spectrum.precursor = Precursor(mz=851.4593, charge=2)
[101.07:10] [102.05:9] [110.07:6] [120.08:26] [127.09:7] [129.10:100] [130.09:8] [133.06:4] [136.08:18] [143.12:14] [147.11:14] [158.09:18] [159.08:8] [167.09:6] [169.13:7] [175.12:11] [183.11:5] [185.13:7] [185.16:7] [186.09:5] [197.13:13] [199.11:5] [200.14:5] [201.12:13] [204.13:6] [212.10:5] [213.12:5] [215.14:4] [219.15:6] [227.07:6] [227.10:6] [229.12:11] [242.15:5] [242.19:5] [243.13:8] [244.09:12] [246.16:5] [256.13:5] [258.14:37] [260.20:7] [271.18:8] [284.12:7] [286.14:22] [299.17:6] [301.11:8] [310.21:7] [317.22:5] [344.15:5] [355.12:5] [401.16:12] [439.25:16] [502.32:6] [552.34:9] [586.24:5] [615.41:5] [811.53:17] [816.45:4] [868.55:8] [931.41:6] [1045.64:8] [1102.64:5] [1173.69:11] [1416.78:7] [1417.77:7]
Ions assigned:
- y1, 147.11
- y2, 260.20
- y4, 502.32
- y5, 615.41
- y7, 811.53
- y9, 1045.64
- y11, 1173.69
- y13, 1416.78
- b2, 286.14
- b3, 401.16
- b5, 586.24
- y1-NH3, 130.09
- y2-H2O, 242.19
- a1, 129.10
- a2, 258.14
- internal QG-CO, 158.09
- internal AS, 159.08
- internal PV-CO, 169.13
- internal QG, 186.09
- internal PV, 197.13
- internal IE-CO, 215.14
- internal IE, 243.13
- internal DQ, 244.09
- internal DQG, 301.11
- internal PVI, 310.21
- internal PVIE, 439.25
- internal PVIEI, 552.34
- immonium Q, 101.07
- immonium E, 102.05
- immonium F, 120.08
- y13 13C, 1417.77
Match: (+57.02)-VEDQGASFPVIEILK - 35%
Neutral mass: 1700.904 Da

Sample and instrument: The protease here was trypsin. The mass spectrometer used was Q Exactive HF, with HCD as the fragmentation method.